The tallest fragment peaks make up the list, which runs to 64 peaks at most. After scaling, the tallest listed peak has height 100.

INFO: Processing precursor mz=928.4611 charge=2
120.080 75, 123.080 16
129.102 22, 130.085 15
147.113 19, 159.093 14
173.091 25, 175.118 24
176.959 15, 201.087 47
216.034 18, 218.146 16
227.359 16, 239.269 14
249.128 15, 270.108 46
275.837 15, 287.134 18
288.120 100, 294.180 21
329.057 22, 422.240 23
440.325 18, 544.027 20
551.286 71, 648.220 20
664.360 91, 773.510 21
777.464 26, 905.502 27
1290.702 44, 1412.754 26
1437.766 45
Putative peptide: AESMFTNAVQILEQFK (prob. 0.99)
Modified residues: none; Formula: C83H130N20O26S; Error: -5.9 ppm; Matched intensity: 71%; Bond coverage: 11 of 15; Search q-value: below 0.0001; Protein match: GPI ethanolamine phosphate transferase 1 (Pign, A6JST6); Species: Rattus norvegicus; Precursor neutral mass: 1854.908 Da
Peak labels:
147.11: y1 +K
294.18: y2 +F
422.24: y3 +Q
551.29: y4 +E
664.36: y5 +L
777.46: y6 +I
905.50: y7 +Q
1290.70: y11
1437.77: y12 +F
201.09: b2 +AE
288.12: b3 +S
129.10: y1-H2O
130.09: y1-NH3
270.11: b3-H2O
173.09: a2
287.13: int TNA
120.08: immonium F

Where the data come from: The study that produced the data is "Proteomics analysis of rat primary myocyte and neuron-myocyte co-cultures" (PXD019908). Species sampled: Rattus norvegicus. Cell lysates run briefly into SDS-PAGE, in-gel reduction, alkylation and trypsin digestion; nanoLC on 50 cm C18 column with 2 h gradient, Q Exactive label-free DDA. Proteolysis was carried out with trypsin. The measurements were made on Q Exactive.